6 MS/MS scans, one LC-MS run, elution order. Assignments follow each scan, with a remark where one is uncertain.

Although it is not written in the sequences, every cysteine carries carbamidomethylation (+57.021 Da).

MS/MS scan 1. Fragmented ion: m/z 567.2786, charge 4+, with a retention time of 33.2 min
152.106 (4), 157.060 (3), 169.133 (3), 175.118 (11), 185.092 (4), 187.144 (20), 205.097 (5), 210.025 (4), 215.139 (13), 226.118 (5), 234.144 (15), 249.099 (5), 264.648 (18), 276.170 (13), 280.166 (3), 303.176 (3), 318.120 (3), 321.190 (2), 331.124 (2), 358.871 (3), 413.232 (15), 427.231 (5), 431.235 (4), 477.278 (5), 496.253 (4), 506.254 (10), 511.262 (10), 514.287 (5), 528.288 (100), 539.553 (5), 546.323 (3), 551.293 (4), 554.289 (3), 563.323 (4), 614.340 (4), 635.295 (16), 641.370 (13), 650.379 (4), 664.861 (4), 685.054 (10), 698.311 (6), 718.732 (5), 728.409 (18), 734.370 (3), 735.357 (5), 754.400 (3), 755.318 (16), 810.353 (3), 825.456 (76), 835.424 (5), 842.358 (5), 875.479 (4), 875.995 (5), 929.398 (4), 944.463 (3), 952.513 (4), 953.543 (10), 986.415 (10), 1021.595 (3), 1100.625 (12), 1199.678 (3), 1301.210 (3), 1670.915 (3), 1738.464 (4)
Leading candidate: NSEHPFPHDKLQTVENSASK as its M+1 isotope (fairly confident, 90%)
Mods: none | Elemental formula: C97H149N29O34 | Matched intensity: 9% | From protein: Olfactomedin-4 (LOC106573648, A0A1S3MMF4) | Organism: Salmo salar | Observed mass: 2265.085 Da (M+1 peak)
Explained peaks:
234.14  y2
331.12  b3
506.25  y5
635.30  y6
734.37  y7
835.42  y8
929.40  b8-NH3

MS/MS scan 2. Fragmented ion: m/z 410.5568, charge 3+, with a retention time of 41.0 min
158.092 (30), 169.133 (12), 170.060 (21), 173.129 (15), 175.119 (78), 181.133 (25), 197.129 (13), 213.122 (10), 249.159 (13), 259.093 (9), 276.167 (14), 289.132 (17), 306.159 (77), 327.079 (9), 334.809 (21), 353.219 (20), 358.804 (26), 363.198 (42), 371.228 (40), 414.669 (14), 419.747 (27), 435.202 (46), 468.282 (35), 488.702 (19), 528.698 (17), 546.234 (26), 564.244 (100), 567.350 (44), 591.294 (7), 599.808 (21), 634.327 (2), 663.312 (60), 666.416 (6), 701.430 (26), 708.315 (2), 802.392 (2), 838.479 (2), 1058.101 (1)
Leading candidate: KIEPVVEEMR (confident, 99%)
Mods: none | Elemental formula: C53H92N14O17S | Matched intensity: 65% | Observed mass: 1228.649 Da
Explained peaks:
158.09  y1-NH3
169.13  int PV-CO
175.12  y1
197.13  int PV
259.09  int EE
289.13  y2-NH3
306.16  y2
353.22  b3-H2O
371.23  b3
435.20  y3
468.28  b4
546.23  y4-H2O
564.24  y4
567.35  b5
663.31  y5
666.42  b6

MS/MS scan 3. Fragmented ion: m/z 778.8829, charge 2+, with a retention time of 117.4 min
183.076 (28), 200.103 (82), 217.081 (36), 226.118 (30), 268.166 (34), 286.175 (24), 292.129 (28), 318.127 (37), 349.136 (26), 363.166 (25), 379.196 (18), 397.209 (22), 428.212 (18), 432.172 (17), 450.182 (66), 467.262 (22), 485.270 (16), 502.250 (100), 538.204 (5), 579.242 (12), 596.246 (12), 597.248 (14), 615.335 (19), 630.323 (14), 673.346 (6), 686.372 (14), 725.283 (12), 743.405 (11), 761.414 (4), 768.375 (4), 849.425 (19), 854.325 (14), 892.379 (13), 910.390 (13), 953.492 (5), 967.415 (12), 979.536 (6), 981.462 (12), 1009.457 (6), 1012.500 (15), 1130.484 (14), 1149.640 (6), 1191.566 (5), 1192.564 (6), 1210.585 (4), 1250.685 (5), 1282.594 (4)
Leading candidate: AQLTALYQAFTN[+0.9840]TN (tentative, 45%) / AQLTALYQAFTNTN[+0.9840] (tentative, 45%)
Too few site-determining ions to place the modification firmly.
Observed mass: 1555.751 Da
Explained peaks for the first candidate:
183.08  b2-NH3
200.10  b2
217.08  y2-NH3
268.17  int LTA-H2O
286.18  int LTA
318.13  int TN[+0.9840]T
349.14  y3
363.17  int YQA
397.21  b4-NH3
432.17  y4-H2O
450.18  y4
467.26  b5-H2O
485.27  b5
579.24  y5-H2O
597.25  y5
743.41  b7-H2O
761.41  b7

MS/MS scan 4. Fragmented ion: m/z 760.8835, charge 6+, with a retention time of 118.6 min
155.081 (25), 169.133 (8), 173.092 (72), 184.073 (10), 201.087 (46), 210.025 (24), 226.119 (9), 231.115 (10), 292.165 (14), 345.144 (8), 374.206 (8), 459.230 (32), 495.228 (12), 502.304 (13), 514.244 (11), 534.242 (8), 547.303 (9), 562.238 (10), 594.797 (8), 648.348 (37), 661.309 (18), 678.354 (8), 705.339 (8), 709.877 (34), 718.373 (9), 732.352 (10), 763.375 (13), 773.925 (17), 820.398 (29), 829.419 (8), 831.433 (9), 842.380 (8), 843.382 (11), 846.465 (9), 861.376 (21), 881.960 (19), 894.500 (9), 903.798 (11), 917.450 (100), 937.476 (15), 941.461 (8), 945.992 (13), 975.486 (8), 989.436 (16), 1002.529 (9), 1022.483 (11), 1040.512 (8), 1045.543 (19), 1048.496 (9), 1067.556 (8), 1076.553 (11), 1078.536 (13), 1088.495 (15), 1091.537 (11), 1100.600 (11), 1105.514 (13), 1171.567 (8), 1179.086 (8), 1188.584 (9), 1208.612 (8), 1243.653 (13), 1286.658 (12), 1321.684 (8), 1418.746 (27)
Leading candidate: AEFGGYHVAEQVVMVSFHSGYIFIQTDKPLYKPGDTVLCR as its M+1 isotope (fairly confident, 85%)
Mods: only the fixed ones | Elemental formula: C209H312N52O59S2 | Matched intensity: 62% | From protein: Venom factor isoform X1 (LOC106592053, A0ABM3DZ83) | Organism: Salmo salar | Observed mass: 4559.257 Da (M+1 peak)
Explained peaks:
155.08  int PG
173.09  a2
201.09  b2
231.12  int VM
292.17  int YK
374.21  int PLY
459.23  y8 2+
502.30  int IFIQ
547.30  y4
648.35  y5
709.88  y12 2+
763.38  y6
773.93  y13 2+
820.40  y7
831.43  y14 2+
843.38  b8-H2O
861.38  b8
881.96  y15 2+
917.45  y8
937.48  y16-NH3 2+
945.99  y16 2+
1002.53  y17 2+
1045.54  y9
1067.56  y18-NH3 2+
1208.61  y10
1321.68  y11
1418.75  y12

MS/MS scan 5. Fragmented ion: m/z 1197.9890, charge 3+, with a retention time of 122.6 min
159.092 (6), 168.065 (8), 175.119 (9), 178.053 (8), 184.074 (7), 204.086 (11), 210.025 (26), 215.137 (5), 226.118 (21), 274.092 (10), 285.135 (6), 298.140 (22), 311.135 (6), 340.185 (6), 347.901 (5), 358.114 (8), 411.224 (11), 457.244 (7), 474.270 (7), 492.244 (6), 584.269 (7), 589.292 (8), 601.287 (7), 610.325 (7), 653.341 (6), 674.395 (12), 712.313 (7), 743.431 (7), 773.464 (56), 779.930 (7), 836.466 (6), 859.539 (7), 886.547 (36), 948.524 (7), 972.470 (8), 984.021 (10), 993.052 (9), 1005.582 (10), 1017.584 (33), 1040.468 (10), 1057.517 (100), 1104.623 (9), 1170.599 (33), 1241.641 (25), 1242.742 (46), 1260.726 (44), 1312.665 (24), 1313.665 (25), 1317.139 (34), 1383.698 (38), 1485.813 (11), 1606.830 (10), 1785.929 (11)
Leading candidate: RVAAYLVLMKDPQPAELAQLAAALPIEEDQQAK as its M+1 isotope (fairly confident, 90%)
Mods: none | Elemental formula: C160H264N42O49S | Matched intensity: 64% | Observed mass: 3590.945 Da (M+1 peak)
Explained peaks:
226.12  int PQ
298.14  int PAE
340.19  int PIE
411.22  int PAEL
457.24  y4-NH3
474.27  y4
589.29  y5
674.40  b6
712.31  int PIEEDQ
773.46  b7
886.55  b8
948.52  b17 2+
1017.58  b9
1057.52  y9
1104.62  b20 2+
1170.60  y10
1241.64  y11
1260.73  b11
1312.67  y12
1313.67  y12 M+1
1383.70  y13
1485.81  b13
1606.83  y15-H2O

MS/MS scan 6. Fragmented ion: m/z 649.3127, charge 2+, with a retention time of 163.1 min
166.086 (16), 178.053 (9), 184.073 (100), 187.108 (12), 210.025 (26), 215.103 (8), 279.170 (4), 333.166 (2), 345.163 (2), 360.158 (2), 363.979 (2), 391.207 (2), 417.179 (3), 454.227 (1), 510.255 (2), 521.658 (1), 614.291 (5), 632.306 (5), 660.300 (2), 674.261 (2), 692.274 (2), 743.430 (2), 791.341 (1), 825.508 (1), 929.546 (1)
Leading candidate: DVLSGMGMLDIF (fairly confident, 90%)
Mods: none | Elemental formula: C57H92N12O18S2 | Matched intensity: 26% | From protein: Thyroxine-binding globulin (LOC106580072, A0A1S3NL72) | Organism: Salmo salar | Observed mass: 1296.611 Da
Explained peaks:
166.09  y1
187.11  a2
215.10  b2
279.17  y2
360.16  int MLD
417.18  int GMLD
454.23  b5-H2O
632.31  a7
660.30  b7
791.34  b8

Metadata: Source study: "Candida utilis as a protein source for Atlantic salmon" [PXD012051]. The sample analysed here came from Salmo salar. Recorded for this sample: material: blood plasma. The sample was digested using trypsin. Run on Q Exactive.